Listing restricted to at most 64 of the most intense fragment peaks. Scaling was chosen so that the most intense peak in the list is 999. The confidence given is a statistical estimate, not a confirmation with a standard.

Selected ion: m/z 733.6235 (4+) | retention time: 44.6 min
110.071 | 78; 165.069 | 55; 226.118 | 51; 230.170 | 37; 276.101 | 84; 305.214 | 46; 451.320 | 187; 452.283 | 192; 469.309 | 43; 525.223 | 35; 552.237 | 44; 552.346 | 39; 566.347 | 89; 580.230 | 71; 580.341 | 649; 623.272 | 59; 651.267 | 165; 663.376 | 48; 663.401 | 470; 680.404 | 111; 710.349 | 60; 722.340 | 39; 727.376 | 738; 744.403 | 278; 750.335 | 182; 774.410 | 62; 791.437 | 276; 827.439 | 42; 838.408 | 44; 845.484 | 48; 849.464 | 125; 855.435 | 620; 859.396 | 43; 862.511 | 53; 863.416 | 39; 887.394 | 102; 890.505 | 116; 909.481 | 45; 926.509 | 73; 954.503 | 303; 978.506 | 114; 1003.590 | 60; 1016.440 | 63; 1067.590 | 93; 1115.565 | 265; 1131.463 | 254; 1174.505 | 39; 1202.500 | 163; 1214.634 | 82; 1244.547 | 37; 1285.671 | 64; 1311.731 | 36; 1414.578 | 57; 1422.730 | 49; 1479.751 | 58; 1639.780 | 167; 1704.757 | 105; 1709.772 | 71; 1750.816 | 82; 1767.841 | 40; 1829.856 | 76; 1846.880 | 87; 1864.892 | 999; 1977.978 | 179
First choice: (tmtpro)-FQM(ox)QVLPQC(cam)GHAVHEDAPDK(tmtpro) 0.99
Theoretical neutral mass: 2930.4664 Da | Precursor mass error: -0.5 ppm | Share of listed intensity explained: 76% | Bond coverage: 18 of 19 | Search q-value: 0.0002 | Source protein: Protein phosphatase methylesterase 1 (Ppme1, Q4FZT2) | Location: 339-358 | Species: Rattus norvegicus | Neutral mass: 2930.465 Da
Assignments:
immonium H 110.071
int PQ 226.118
int QM(ox) 276.101
cleaved tag 305.214
y1 451.320
b1 452.283
a2 552.346
y2 566.347
int PQC(cam)GH 580.230
b2 580.341
int PQC(cam)GHA 651.267
b3-CH4SO 663.376
y3 663.401
b3-NH3 710.349
b3 727.376
b4-CH4SO 791.437
a4 827.439
b4-NH3 838.408
y5 849.464
b4 855.435
b5-CH4SO 890.505
a5 926.509
b5 954.503
y6 978.506
b6-CH4SO 1003.590
b6 1067.590
y7 1115.565
y8 1214.634
y9 1285.671
y10 1422.730
y11 1479.751
y12 1639.780
y13-NH3 1750.816
y13 1767.841
y14-H2O 1846.880
y14 1864.892
y15 1977.978

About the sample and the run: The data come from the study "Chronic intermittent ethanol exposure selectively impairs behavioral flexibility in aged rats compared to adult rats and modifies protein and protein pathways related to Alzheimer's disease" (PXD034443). Biological source: Rattus norvegicus. Experimental condition: material: hippocampus; time: young adult (8 weeks old at start); tmt mix: ethanol gavage and water gavage rats; fraction: 23. The enzyme used for digestion was trypsin. The mass spectrometer was Q Exactive HF.